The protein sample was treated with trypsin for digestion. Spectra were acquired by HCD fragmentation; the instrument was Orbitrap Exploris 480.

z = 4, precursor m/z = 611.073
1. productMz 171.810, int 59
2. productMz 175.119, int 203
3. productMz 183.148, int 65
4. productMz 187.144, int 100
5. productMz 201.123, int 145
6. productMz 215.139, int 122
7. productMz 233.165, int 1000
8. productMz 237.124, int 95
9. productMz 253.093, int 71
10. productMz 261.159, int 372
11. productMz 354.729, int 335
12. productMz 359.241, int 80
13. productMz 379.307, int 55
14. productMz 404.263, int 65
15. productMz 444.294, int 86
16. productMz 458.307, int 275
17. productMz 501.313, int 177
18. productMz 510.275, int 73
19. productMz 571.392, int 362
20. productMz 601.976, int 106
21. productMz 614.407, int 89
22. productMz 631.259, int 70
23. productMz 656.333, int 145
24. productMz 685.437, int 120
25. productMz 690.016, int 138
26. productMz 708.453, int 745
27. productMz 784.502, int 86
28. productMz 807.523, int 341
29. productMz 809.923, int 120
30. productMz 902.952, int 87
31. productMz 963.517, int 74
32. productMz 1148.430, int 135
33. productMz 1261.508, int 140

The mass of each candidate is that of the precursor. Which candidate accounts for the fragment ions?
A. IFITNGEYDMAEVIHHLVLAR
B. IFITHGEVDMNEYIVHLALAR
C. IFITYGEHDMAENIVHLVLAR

Option C. Tally of matched b and y ions: 9 for A, 5 for B and 12 for C.

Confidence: 0.99
Fragment matches: y1 175.12, internal IT-CO 187.14, internal IT 215.14, a2 233.17, internal HD 253.09, b2 261.16, y6^2+ 354.73, y3 359.24, y7^2+ 404.26, y4 458.31, y5 571.39, y16^3+ 601.98, y17^3+ 656.33, y18^3+ 690.02, y6 708.45, y7 807.52